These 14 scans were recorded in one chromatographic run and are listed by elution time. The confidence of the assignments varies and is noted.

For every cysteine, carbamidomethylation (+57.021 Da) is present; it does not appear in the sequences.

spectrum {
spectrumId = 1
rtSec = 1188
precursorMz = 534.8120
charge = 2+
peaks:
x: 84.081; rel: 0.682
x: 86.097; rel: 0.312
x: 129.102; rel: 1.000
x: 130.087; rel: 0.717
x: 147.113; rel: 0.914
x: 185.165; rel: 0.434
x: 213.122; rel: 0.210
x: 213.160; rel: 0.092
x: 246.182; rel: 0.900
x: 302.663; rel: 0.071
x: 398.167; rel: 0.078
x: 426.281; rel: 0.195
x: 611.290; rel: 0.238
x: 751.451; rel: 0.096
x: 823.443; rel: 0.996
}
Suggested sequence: VLGRPNADVK [very likely]
Fragment matches:
- 84.08: imm K-NH3
- 86.10: imm L/I
- 129.10: y1-H2O
- 130.09: y1-NH3
- 147.11: y1
- 185.17: a2
- 213.16: b2
- 246.18: y2
- 398.17: internal PNAD
- 426.28: b4
- 823.44: b8

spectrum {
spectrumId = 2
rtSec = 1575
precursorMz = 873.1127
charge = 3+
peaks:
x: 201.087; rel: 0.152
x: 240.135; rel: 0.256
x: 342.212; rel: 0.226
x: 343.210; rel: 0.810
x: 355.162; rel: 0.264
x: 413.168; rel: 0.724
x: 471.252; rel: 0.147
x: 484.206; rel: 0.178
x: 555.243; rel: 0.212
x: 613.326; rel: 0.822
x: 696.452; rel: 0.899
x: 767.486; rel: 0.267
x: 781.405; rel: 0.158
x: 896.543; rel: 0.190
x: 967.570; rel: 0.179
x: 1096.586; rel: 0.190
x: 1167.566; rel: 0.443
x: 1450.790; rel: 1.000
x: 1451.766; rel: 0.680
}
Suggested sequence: KAAAEAAPAEDAAPAADEAEAPKKPAR [very likely]
Fragment matches:
- 201.09: internal AE
- 240.14: internal AAP
- 342.21: b4
- 343.21: y3
- 355.16: internal DAAP
- 413.17: internal PAED
- 471.25: b5
- 484.21: internal PAEDA
- 555.24: internal PAEDAA
- 613.33: b7
- 696.45: y6
- 767.49: y7
- 781.41: b9
- 896.54: y8
- 967.57: y9
- 1167.57: b13
- 1450.79: y14

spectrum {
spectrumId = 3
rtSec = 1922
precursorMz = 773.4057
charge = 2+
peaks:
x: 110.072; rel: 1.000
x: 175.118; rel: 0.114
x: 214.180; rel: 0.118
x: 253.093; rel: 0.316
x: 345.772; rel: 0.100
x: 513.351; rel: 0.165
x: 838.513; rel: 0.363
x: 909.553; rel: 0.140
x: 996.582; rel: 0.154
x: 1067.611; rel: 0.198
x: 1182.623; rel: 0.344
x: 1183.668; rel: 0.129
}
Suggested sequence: PEHDASAPIDIKPR [very likely]
Fragment matches:
- 110.07: imm H
- 175.12: y1
- 253.09: internal HD
- 513.35: y4
- 838.51: y7
- 909.55: y8
- 996.58: y9
- 1067.61: y10

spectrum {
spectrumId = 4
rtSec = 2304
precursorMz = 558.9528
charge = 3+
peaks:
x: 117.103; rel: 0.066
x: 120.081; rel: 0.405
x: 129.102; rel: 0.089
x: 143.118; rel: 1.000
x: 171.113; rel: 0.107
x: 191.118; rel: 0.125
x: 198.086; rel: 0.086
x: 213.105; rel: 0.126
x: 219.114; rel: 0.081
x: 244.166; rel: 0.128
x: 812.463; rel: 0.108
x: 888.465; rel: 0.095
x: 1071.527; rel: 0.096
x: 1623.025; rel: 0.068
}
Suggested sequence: GIGSAFAGSDGPSQAKPK [toss-up]
Fragment matches:
- 120.08: imm F
- 129.10: y1-H2O
- 143.12: a2
- 171.11: b2
- 191.12: internal AF-CO
- 219.11: internal AF
- 244.17: y2
- 812.46: y8
- 1071.53: y11

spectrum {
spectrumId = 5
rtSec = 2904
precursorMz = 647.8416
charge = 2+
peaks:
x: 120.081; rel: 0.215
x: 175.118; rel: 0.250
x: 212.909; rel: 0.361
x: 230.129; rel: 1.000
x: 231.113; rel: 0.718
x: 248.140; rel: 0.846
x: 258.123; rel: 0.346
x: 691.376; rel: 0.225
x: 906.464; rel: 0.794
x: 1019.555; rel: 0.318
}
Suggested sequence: QFITNSGTGITR [very likely]
Fragment matches:
- 120.08: imm F
- 175.12: y1
- 248.14: a2
- 258.12: b2-H2O
- 691.38: y7
- 906.46: y9
- 1019.56: y10

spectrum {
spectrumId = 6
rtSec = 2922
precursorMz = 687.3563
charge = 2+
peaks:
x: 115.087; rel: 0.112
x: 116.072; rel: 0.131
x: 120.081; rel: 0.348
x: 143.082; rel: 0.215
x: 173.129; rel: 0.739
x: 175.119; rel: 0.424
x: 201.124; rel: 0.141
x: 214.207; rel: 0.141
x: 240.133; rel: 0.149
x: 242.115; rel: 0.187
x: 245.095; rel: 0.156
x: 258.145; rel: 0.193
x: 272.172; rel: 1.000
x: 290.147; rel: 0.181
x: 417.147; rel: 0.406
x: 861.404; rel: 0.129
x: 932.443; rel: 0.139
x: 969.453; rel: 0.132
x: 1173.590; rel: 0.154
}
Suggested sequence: TVGAIATANGIDDR [very likely]
Fragment matches:
- 173.13: a2
- 175.12: y1
- 201.12: b2
- 240.13: b3-H2O
- 258.15: b3
- 290.15: y2
- 861.40: y8
- 932.44: y9
- 1173.59: y12

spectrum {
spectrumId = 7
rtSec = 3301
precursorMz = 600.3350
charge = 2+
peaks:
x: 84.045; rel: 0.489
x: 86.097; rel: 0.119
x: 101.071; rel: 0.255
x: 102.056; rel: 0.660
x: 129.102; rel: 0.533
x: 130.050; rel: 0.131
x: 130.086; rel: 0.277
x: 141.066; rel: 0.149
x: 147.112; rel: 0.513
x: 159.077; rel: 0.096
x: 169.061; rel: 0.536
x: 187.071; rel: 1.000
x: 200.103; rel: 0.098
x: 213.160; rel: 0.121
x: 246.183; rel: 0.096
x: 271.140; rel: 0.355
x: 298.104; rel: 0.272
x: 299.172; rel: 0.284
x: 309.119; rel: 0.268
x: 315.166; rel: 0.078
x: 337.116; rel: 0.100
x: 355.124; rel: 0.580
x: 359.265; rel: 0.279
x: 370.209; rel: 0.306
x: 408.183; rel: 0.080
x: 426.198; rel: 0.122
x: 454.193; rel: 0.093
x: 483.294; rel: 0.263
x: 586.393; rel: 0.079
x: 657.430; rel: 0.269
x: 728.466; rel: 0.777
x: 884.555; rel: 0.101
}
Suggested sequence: EGEGVAAQVLVK [near certain]
Fragment matches:
- 84.05: imm E-H2O
- 86.10: imm L/I
- 101.07: imm Q
- 102.06: a1
- 129.10: y1-H2O
- 130.09: y1-NH3
- 147.11: y1
- 159.08: a2
- 169.06: b2-H2O
- 187.07: b2
- 200.10: internal AQ
- 213.16: internal VL
- 246.18: y2
- 271.14: internal AAQ
- 298.10: b3-H2O
- 299.17: internal AQV
- 355.12: b4-H2O
- 359.27: y3
- 370.21: internal VAAQ
- 454.19: b5-H2O
- 586.39: y5
- 657.43: y6
- 728.47: y7
- 884.56: y9

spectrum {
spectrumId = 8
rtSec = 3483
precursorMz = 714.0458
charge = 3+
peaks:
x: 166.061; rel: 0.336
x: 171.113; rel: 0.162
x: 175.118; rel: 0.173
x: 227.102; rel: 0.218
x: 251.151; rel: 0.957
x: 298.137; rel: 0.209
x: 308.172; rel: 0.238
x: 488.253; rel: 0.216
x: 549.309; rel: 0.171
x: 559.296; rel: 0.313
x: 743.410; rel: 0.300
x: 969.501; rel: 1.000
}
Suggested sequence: LHGLGAHVAVTDPEAIANAQR [very likely]
Fragment matches:
- 171.11: internal GL
- 175.12: y1
- 227.10: internal PE
- 251.15: b2
- 298.14: internal PEA
- 308.17: b3
- 488.25: y4
- 549.31: b6
- 559.30: y5
- 743.41: y7
- 969.50: y9

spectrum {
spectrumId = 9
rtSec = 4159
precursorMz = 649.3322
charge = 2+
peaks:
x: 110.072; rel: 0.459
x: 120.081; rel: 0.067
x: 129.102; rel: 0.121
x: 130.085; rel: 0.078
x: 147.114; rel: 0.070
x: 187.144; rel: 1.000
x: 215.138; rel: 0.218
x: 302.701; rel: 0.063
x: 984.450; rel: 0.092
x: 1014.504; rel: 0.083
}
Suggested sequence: LTVFFADHGYK [very likely]
Fragment matches:
- 110.07: imm H
- 120.08: imm F
- 129.10: y1-H2O
- 130.09: y1-NH3
- 147.11: y1
- 187.14: a2
- 215.14: b2
- 984.45: y8

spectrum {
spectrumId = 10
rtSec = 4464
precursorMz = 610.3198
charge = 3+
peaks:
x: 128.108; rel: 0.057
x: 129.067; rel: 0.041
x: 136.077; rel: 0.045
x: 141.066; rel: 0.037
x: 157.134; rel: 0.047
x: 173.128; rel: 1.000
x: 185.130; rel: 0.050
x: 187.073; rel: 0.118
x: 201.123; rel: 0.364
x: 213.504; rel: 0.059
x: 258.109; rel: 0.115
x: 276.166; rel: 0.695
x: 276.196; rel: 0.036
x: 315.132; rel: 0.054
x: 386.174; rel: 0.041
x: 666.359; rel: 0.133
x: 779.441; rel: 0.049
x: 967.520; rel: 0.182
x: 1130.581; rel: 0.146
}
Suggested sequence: SIIAGEQYSTIFKDTR [very likely]
Fragment matches:
- 129.07: internal AG
- 136.08: imm Y
- 157.13: internal IA-CO
- 173.13: a2
- 185.13: internal IA
- 187.07: internal GE
- 201.12: b2
- 258.11: internal EQ
- 276.17: y2
- 315.13: internal GEQ
- 666.36: y5
- 779.44: y6
- 967.52: y8
- 1130.58: y9

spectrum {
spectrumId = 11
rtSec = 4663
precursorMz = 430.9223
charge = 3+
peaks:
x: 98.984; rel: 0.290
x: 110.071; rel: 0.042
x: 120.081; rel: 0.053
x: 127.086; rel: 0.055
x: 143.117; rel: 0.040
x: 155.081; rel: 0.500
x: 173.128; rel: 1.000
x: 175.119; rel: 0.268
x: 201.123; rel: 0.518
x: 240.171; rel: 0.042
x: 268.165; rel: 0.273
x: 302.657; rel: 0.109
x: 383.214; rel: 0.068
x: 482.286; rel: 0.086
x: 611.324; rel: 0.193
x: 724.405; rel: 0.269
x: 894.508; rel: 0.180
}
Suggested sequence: SLVPGLLEVAHR [near certain]
Fragment matches:
- 110.07: imm H
- 127.09: internal PG-CO
- 155.08: internal PG
- 173.13: a2
- 175.12: y1
- 201.12: b2
- 268.17: internal PGL
- 383.21: y3
- 482.29: y4
- 611.32: y5
- 724.41: y6
- 894.51: y8

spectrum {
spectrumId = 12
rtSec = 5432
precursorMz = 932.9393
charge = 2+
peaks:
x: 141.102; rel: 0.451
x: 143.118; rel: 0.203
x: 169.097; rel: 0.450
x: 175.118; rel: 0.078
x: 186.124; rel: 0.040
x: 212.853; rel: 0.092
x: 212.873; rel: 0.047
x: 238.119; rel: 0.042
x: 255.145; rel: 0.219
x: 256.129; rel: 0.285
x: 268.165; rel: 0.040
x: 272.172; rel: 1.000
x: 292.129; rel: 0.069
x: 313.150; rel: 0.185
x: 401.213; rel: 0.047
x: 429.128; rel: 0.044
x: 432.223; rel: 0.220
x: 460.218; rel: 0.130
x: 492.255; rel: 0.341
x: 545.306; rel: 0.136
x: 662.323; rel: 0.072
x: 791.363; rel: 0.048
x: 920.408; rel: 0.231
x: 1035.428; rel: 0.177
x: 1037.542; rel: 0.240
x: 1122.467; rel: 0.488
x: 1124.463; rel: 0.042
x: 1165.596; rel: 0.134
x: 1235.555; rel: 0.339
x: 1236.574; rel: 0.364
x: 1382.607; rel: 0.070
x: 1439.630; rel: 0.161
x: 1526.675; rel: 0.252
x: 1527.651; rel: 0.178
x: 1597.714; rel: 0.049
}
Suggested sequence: GIPASGFLSDEENFEPR [near certain]
Fragment matches:
- 141.10: internal PA-CO
- 143.12: a2
- 169.10: internal PA
- 175.12: y1
- 238.12: internal PAS-H2O
- 255.15: y2-NH3
- 256.13: internal PAS
- 268.17: b3
- 272.17: y2
- 292.13: internal SGF
- 313.15: internal PASG
- 401.21: y3
- 460.22: internal PASGF
- 662.32: y5
- 791.36: y6
- 920.41: y7
- 1035.43: y8
- 1122.47: y9
- 1235.56: y10
- 1382.61: y11
- 1439.63: y12
- 1526.68: y13
- 1597.71: y14

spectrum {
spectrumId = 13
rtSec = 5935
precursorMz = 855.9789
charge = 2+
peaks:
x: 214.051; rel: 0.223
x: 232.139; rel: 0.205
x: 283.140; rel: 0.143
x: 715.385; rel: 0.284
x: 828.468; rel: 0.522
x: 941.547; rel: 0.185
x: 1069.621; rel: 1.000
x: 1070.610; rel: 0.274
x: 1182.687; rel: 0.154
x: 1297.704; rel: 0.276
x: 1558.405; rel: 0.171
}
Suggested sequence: AATGLDLGAIIQGQAVGR [very likely]
Fragment matches:
- 232.14: y2
- 283.14: b4-H2O
- 715.39: y7
- 828.47: y8
- 941.55: y9
- 1069.62: y11
- 1182.69: y12
- 1297.70: y13

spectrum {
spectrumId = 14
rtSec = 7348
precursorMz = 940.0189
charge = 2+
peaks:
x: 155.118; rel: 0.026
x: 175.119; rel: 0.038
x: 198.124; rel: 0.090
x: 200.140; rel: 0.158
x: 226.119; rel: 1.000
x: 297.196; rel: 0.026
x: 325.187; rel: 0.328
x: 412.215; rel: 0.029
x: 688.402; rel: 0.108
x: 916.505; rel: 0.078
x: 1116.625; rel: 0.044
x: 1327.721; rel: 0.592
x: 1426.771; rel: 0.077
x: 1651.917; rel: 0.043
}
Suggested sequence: NIPQVPNSLLDSLEALR [near certain]
Fragment matches:
- 175.12: y1
- 198.12: internal PQ-CO
- 200.14: a2
- 226.12: internal PQ
- 297.20: a3
- 325.19: b3
- 688.40: y6
- 916.51: y8
- 1116.63: y10
- 1327.72: y12
- 1426.77: y13
- 1651.92: y15

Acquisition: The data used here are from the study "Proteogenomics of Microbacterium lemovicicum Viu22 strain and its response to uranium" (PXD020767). Sampled organism(s): Microbacterium sp. LEw-1055. Proteins separated by SDS-PAGE, bands sliced and digested with trypsin; peptides analysed by nanoLC-MS/MS on a Q Exactive HF with a 180-min gradient. Experimental condition: strain: Viu22. Digestion protease: trypsin. Data were collected on Q Exactive HF.